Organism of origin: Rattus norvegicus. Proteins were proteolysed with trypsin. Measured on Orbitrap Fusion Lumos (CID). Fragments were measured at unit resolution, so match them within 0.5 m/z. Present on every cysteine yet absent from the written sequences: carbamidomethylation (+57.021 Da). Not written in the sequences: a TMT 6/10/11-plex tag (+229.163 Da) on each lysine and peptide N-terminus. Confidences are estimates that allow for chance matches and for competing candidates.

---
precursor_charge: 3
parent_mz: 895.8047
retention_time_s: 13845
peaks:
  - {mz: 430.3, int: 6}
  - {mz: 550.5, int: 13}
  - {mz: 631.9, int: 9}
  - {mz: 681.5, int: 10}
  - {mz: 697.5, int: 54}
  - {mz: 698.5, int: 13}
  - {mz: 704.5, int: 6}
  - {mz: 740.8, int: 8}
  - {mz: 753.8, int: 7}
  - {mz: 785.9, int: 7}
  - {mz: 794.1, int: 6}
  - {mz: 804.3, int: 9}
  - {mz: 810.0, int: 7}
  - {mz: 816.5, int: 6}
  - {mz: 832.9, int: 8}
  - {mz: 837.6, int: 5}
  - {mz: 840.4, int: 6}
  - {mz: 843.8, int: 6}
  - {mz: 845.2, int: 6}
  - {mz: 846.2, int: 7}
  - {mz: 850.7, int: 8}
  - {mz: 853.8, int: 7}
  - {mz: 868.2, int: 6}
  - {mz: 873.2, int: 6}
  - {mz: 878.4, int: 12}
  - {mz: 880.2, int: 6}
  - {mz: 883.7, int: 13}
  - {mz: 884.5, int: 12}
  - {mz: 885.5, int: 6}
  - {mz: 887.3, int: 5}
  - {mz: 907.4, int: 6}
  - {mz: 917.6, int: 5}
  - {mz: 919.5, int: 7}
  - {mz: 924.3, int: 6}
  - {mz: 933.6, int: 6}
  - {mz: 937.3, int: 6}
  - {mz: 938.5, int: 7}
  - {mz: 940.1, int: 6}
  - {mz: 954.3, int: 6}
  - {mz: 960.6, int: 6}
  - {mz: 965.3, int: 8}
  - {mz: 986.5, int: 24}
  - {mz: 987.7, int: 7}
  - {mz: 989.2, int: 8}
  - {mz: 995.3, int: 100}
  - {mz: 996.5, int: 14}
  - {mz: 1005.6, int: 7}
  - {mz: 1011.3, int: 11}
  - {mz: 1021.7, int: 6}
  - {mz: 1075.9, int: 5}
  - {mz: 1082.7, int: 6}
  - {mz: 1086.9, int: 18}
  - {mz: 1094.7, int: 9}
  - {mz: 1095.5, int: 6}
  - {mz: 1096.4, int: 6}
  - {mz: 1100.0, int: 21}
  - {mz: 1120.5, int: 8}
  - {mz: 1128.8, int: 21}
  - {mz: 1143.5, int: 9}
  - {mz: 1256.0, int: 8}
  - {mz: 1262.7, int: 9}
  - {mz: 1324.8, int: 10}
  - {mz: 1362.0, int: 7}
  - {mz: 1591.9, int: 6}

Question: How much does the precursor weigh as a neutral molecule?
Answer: Take the m/z, subtract 1.00728, multiply what remains by 3, and you get 2684.392 Da.

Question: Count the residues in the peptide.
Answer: Its length is 23 residues.

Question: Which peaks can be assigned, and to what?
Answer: 697.5 y7+, 883.7 y8+ +W, 1094.7 y10+ +PN, 1324.8 y12+ +DD, 794.1 y14++ +YV, 850.7 y15++ +L, 907.4 y16++ +L, 1021.7 y19++ +TAG, 816.5 b6+, 986.5 b8+ +GL, 1100.0 b9+ +L, 550.5 b9++, 1262.7 b10+ +Y, 631.9 b10++, 1362.0 b11+ +V, 681.5 b11++, 1591.9 b13+ +DD, 845.2 b14++ +P, 995.3 b16++ +NW, 1128.8 b19++ +PGI, 698.5 y7+ isotope, 987.7 b8+ isotope

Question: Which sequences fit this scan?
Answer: EVEGTAGLLYVDDPNWPGIGVVR
Reliability: confident, 99%

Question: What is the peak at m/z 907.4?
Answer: At m/z 907.4: y16++, corresponding to the last 16 residues (LLYVDDPNWPGIGVVR), charge 2+.

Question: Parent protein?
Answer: Pyridoxal-dependent decarboxylase domain-containing protein 1 (Pdxdc1, A0A1W2Q6L1), residues 539 to 561.